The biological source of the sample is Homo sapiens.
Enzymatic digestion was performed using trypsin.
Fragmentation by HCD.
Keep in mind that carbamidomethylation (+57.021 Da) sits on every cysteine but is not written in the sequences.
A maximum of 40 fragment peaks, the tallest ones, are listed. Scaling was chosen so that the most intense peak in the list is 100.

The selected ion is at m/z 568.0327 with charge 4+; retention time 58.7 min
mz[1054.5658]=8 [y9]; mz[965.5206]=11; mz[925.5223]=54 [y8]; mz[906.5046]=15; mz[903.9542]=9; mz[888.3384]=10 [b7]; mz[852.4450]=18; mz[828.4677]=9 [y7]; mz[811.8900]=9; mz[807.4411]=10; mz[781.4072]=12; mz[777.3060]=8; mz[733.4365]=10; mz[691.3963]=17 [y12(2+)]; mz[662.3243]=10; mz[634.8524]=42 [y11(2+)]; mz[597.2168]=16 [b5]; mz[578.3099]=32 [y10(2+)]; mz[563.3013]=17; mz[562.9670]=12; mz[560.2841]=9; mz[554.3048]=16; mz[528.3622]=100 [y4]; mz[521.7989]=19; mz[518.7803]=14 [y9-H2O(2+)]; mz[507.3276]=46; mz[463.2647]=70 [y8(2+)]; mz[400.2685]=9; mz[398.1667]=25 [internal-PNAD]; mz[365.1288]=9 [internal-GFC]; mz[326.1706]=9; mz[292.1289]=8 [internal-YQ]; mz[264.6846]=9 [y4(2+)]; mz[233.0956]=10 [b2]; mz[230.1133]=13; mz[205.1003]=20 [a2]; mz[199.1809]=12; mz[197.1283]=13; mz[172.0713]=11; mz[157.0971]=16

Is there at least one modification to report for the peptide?
No modifications to list.

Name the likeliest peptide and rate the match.
TMGFCYQILTEPNADPRKK
Match confidence: secure, 99%

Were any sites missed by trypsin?
Total missed: 2 (after R17 and K18).